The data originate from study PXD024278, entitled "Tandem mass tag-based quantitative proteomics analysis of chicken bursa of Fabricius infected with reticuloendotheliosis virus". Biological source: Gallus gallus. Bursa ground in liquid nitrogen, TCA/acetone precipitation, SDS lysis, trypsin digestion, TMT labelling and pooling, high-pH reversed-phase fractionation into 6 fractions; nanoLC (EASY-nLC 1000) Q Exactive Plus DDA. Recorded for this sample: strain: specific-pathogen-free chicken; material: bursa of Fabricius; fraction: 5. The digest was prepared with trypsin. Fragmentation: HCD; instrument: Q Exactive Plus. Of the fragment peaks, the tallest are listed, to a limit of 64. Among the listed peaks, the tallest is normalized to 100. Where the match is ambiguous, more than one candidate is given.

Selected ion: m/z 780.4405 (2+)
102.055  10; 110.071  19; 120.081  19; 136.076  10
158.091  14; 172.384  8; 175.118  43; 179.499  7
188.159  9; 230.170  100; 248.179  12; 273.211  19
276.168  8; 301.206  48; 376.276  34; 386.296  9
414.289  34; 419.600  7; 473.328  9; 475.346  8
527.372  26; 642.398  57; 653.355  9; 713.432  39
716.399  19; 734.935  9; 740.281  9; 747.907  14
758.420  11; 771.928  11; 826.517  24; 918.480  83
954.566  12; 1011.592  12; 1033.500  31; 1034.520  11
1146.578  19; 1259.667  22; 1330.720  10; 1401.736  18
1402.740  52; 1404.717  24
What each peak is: 175.118: y1 | 918.480: y8 | 1033.500: y9 | 1146.578: y10 | 1259.667: y11 | 301.206: b1 | 414.289: b2 | 527.372: b3 | 642.398: b4 | 713.432: b5 | 826.517: b6 | 954.566: b7 | 1011.592: b8 | 158.091: y1-NH3 | 273.211: a1 | 386.296: a2 | 771.928: p-NH3++ | 230.170: whole tag
Possible sequences:
* [TMT6plex]-ALLDALQGC[Carbamidomethyl]TLR - 99%
Mods: a TMT 6/10/11-plex tag on the N-terminus and carbamidomethylation on C9
Elemental formula: C64[13C]4H119N18[15N]O20S
Mass error: -2.5 ppm
Share of listed intensity explained: 63%
Bond coverage: 9 of 11
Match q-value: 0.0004
Residues whose order the peaks leave open: C9-L11